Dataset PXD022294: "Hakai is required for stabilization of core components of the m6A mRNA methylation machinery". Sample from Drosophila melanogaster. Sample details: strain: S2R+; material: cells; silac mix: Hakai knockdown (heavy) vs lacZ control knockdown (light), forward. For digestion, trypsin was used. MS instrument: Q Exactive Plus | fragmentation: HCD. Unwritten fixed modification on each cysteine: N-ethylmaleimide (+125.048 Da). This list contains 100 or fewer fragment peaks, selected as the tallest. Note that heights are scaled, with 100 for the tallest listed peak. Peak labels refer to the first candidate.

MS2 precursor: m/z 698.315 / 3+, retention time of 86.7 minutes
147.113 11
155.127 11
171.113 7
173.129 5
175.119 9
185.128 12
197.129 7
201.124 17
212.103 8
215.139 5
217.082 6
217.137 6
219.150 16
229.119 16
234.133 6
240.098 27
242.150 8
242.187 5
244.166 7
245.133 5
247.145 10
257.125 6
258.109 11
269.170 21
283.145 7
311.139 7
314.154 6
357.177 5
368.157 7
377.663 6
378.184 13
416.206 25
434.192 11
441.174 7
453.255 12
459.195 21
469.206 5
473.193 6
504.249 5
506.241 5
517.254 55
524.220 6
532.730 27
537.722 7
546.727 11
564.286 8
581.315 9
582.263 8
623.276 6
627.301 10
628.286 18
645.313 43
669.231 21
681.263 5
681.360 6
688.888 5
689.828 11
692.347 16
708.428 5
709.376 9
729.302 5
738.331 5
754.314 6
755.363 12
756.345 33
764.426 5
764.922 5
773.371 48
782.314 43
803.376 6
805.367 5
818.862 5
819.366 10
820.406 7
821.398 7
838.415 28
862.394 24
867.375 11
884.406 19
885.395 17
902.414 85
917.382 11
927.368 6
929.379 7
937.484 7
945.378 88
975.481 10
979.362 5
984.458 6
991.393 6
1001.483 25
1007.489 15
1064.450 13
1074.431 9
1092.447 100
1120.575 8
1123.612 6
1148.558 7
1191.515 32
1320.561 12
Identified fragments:
| m/z | ion |
|---|---|
| 155.127 | y1 |
| 201.124 | int VE-CO |
| 217.082 | b2 |
| 219.150 | int FV-CO |
| 229.119 | int VE |
| 240.098 | int EQ-H2O |
| 247.145 | int FV |
| 257.125 | int QQ |
| 258.109 | int EQ |
| 269.170 | y2 |
| 283.145 | int YF-CO |
| 311.139 | int YF |
| 314.154 | y5-H2O 2+ |
| 357.177 | int VEQ |
| 378.184 | y6-H2O 2+ |
| 416.206 | y3 |
| 441.174 | b4 |
| 453.255 | y4-CH4SO |
| 473.193 | b7 2+ |
| 504.249 | int FVEQ |
| 517.254 | y4 |
| 537.722 | b8-H2O 2+ |
| 546.727 | b8 2+ |
| 581.315 | y5-CH4SO |
| 627.301 | y5-H2O |
| 628.286 | y5-NH3 |
| 645.313 | y5 |
| 669.231 | b5 |
| 709.376 | y6-CH4SO |
| 755.363 | y6-H2O |
| 756.345 | y6-NH3 |
| 773.371 | y6 |
| 782.314 | b6 |
| 838.415 | y7-CH4SO |
| 884.406 | y7-H2O |
| 885.395 | y7-NH3 |
| 902.414 | y7 |
| 917.382 | a7 |
| 927.368 | b7-H2O |
| 937.484 | y8-CH4SO |
| 945.378 | b7 |
| 984.458 | y8-NH3 |
| 1001.483 | y8 |
| 1064.450 | a8 |
| 1074.431 | b8-H2O |
| 1092.447 | b8 |
| 1148.558 | y9 |
| 1191.515 | b9 |
| 1320.561 | b10 |
Best hit: TDSHCIYFVEQQTM(ox)NK(+8) (prob. 99%)
PTMs: oxidation on M14 and a heavy SILAC label on K16
Formula: C83[13C]6H133N21[15N]2O31S2
Calculated mass: 2091.9121 Da
Intensity explained: 71%
Cleavages seen: 13 of 15
Species: Drosophila melanogaster
Residues the ladder does not order: T1-D2, S3-H4